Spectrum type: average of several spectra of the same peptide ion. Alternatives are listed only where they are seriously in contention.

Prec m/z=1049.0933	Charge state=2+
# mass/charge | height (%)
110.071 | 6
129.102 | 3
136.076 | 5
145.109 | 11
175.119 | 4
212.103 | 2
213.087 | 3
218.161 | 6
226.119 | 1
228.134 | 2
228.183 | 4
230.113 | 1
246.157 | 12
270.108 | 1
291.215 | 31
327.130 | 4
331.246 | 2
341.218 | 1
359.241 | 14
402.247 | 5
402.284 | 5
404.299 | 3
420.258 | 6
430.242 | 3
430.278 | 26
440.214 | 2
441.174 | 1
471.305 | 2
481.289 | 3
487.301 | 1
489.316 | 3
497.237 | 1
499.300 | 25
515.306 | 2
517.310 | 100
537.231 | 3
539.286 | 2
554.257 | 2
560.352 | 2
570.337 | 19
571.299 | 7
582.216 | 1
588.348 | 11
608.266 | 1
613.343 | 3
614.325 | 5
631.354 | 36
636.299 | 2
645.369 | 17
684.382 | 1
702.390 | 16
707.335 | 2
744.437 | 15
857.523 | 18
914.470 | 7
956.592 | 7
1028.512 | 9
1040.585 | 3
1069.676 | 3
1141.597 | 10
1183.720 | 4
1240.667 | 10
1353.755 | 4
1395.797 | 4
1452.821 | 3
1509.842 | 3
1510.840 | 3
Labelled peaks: cleaved tag = 145.109, NP internal = 212.103, PD internal = 213.087, a1 = 218.161, NL internal = 228.134, ASA internal = 230.113, b1 = 246.157, GPD internal = 270.108, y1 = 291.215, PDN internal = 327.130, a2 = 331.246, LLN internal = 341.218, b2 = 359.241, y2-H2O = 402.247, a3 = 402.284, y2 = 420.258, b3 = 430.278, PDNL internal = 440.214, a4 = 489.316, b4-H2O = 499.300, b4 = 517.310, PDNLV internal = 539.286, a5 = 560.352, b5-H2O = 570.337, b5 = 588.348, y4-H2O = 613.343, y4-NH3 = 614.325, y4 = 631.354, b6 = 645.369, b7-H2O = 684.382, b7 = 702.390, y5 = 744.437, y6 = 857.523, b9 = 914.470, y7 = 956.592, b10 = 1028.512, prec-NH3++ = 1040.585, y8 = 1069.676, b11 = 1141.597, y9 = 1183.720, b12 = 1240.667, b13 = 1353.755, y11 = 1395.797, y12 = 1452.821, y13 = 1509.842, y13 isotope = 1510.840
Candidates, best first:
* (+144.10)-TLASAGGPDNLVLLNPEK(+144.10)	confident
PTMs: an iTRAQ 4-plex tag on the N-terminus and an iTRAQ 4-plex tag on K18
Elemental formula: C87[13C]6H157N23[15N]2O29
Monoisotopic mass: 2096.1721 Da
Share of listed intensity explained: 89%

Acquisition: This sample is of Plasmodium falciparum origin. The fragmentation method was HCD.